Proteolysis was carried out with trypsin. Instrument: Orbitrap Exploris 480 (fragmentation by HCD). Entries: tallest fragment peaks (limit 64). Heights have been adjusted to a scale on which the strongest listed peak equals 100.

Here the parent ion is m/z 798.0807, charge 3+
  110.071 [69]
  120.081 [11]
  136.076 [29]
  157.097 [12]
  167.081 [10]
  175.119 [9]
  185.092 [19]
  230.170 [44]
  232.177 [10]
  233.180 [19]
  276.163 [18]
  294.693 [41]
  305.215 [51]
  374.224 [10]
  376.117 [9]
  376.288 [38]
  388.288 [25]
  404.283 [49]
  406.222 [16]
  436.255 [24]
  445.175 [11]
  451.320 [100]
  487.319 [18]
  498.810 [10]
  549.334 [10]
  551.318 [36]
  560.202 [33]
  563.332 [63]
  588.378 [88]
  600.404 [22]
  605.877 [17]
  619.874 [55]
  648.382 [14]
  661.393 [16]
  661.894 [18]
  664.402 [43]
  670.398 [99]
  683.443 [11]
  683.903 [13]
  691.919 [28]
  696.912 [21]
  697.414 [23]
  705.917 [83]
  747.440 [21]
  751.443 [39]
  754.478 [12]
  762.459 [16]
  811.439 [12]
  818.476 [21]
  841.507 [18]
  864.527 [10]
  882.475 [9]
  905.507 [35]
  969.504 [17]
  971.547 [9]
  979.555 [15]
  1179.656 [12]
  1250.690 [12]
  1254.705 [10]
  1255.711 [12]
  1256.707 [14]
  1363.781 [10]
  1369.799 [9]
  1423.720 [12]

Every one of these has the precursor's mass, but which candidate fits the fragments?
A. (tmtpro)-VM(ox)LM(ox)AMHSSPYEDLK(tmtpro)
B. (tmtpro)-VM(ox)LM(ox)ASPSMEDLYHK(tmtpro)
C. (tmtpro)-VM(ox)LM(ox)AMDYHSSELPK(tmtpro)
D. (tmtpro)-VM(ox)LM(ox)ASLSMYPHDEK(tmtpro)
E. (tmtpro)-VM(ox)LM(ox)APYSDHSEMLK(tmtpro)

B fits best. The counts of b and y ions that match are 7 for A, 13 for B, 6 for C, 8 for D and 6 for E.

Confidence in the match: 99%
Matched peaks: 451.320: y1+; 588.378: y2+; 294.693: y2++; 751.443: y3+; 864.527: y4+; 979.555: y5+; 1423.720: y9+; 404.283: b1+; 551.318: b2+; 664.402: b3+; 811.439: b4+; 882.475: b5+; 969.504: b6+; 487.319: b2-CH4SO+; 600.404: b3-CH4SO+; 747.440: b4-CH4SO+; 818.476: b5-CH4SO+; 905.507: b6-CH4SO+; 376.288: a1+; 376.117: internal-MED; 445.175: internal-PSME; 560.202: internal-PSMED; 110.071: H immonium; 136.076: Y immonium; 305.215: intact tag